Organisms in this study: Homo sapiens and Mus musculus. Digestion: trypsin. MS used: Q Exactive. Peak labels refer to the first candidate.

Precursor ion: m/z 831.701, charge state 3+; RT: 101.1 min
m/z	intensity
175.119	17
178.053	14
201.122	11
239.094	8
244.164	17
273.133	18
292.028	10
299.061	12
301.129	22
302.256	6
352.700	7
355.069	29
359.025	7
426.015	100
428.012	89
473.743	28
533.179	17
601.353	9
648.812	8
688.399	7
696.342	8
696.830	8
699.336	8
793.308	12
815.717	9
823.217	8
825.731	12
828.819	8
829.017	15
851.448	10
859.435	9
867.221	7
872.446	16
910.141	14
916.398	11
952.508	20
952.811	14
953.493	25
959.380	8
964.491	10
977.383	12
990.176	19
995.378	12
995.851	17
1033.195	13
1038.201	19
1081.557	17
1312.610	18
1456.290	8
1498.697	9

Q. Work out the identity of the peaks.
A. y(2) +PK (244.164), y(6) (688.399), y(7) +Y (851.448), y(8) +T (952.508), y(9) +E (1081.557), y(11) +CQ (1312.610), y(12) +W (1498.697), b(2) +HY (301.129), b(4) +CE (533.179), b(6) +PY (793.308), b(8) +TT (995.378), b(8)-H2O (977.383), a(2) (273.133)

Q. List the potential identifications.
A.
* HYCEPYTTWCQETYSQTKPK, 99%

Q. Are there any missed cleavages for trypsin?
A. None present.

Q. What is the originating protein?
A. MICOS complex subunit MIC26 (APOO, Q9BUR5, Homo sapiens), residues 69 to 88.